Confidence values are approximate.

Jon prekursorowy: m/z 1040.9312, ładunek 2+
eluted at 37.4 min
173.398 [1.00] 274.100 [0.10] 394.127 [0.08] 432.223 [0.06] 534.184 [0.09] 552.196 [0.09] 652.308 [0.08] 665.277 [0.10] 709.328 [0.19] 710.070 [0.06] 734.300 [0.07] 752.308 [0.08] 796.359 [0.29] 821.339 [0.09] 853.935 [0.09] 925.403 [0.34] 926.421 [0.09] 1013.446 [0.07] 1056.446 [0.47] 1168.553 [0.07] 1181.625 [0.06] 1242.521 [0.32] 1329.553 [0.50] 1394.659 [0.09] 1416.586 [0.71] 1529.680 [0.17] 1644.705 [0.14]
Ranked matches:
#1 SADYDLSSWMESGGYQRE (secure)
Monoisotopic mass: 2079.8480 Da; Mass error: -0.1 ppm; Share of listed intensity explained: 72%; Cleavages seen: 12 of 17; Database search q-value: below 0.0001; Organism: Ferrimicrobium acidiphilum; Neutral mass: 2079.848 Da; Stretches of unproven order: S1-D3, G14-Y15, Q16-E18
Marked peaks: y3 +QRE 432.22; y5 +GY 652.31; y6 +G 709.33; y7 +S 796.36; y8 +E 925.40; y9 +M 1056.45; y10 +W 1242.52; y11 +S 1329.55; y12 +S 1416.59; y13 +L 1529.68; y14 +D 1644.71; b3 +SAD 274.10; b5 +YD 552.20; b6 +L 665.28; b7 +S 752.31; b5-H2O 534.18; b7-H2O 734.30; b8-H2O 821.34; internal DYD 394.13

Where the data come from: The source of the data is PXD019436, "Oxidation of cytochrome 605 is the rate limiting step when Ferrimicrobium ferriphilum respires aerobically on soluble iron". Taxonomy: Ferrimicrobium acidiphilum DSM 19497. Experimental condition: run type: fraction series; strain: DSM 19497; material: cells; fraction: basic reverse phase fraction 09. Proteolysis: trypsin. Fragmentation: HCD; instrument: Orbitrap Fusion.